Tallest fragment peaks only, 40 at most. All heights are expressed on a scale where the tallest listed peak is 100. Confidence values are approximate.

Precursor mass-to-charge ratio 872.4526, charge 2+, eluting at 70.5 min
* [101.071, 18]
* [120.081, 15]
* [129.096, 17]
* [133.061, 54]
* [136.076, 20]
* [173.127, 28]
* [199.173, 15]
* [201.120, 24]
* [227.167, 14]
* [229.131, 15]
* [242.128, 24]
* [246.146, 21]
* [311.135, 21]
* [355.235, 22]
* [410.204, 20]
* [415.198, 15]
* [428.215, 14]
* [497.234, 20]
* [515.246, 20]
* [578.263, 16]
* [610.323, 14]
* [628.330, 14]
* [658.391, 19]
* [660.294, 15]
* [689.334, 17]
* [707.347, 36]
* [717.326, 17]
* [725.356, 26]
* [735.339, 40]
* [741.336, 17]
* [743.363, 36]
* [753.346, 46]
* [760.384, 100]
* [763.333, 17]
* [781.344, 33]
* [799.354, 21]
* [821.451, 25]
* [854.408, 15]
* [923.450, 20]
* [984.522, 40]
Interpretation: LLQFGVYYPGSSVSLN
P(correct): 90%
Mods: none
Calculated mass: 1742.8879 Da
Observed mass: 1742.891 Da
Cleavage: one end was not made by the enzyme
Residues whose order the peaks leave open: L1-Q3, F4-V6, P9-S14
Ions assigned:
m/z 133.06: y1
m/z 246.15: y2
m/z 760.38: y8
m/z 923.45: y9
m/z 355.24: b3
m/z 658.39: b6
m/z 821.45: b7
m/z 984.52: b8
m/z 743.36: y8-NH3
m/z 428.22: internal PGSSV
m/z 515.25: internal PGSSVS
m/z 101.07: Imm-Q
m/z 120.08: Imm-F
m/z 136.08: Imm-Y

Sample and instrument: Proteins were subjected to digestion with trypsin.